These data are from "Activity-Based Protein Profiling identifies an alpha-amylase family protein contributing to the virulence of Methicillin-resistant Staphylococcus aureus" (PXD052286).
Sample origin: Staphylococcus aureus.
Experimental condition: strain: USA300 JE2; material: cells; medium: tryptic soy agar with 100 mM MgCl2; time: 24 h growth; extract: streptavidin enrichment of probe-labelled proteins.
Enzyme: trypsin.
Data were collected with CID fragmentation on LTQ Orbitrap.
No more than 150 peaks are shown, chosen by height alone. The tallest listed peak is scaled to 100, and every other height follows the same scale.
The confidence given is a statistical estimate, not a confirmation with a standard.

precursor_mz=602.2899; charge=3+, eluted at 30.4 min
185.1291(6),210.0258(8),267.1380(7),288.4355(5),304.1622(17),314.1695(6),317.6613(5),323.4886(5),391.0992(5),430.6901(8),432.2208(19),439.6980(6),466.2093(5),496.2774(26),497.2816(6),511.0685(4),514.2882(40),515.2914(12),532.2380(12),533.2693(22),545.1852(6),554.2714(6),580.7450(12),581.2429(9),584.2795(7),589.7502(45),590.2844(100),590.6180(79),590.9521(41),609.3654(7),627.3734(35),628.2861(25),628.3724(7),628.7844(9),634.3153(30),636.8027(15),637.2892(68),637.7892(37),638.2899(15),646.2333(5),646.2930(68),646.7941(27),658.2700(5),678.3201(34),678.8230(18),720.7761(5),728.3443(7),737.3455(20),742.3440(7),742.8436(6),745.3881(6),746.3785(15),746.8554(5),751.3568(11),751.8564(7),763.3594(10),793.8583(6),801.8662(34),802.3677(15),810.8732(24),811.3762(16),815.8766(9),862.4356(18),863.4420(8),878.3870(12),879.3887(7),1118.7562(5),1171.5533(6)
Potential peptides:
* ALESIIDNADETTQER, almost certain, 99%
Theoretical neutral mass: 1803.8487 Da | Mass error: -0.4 ppm | Explained intensity: 59% | Observed mass: 1803.848 Da | Order not fixed by the main ion series: A1-L2, S4-I5, N8-A9, E15-R16
Ions assigned: 185.13 b2 | 267.14 y4 2+ | 304.16 y2 | 314.17 b3 | 317.66 y5 2+ | 430.69 y7-H2O 2+ | 432.22 y3 | 439.70 y7 2+ | 466.21 y8-H2O 2+ | 496.28 b5-H2O | 497.28 b5-H2O iso1 | 514.29 b5 | 515.29 b5 iso1 | 532.24 y9 2+ | 533.27 y4 | 580.75 y10-H2O 2+ | 581.24 y10-H2O 2+ iso1 | 589.75 y10 2+ | 609.37 b6-H2O | 627.37 b6 | 628.37 b6 iso1 | 634.32 y5 | 637.29 y11-H2O 2+ | 637.79 y11-H2O 2+ iso1 | 638.29 y11-H2O 2+ iso2 | 646.29 y11 2+ | 646.79 y11 2+ iso1 | 737.35 y13-H2O 2+ | 763.36 y6 | 801.87 y14-H2O 2+ | 802.37 y14-H2O 2+ iso1 | 810.87 y14 2+ | 811.38 y14 2+ iso1 | 878.39 y7 | 879.39 y7 iso1 | 1171.55 b11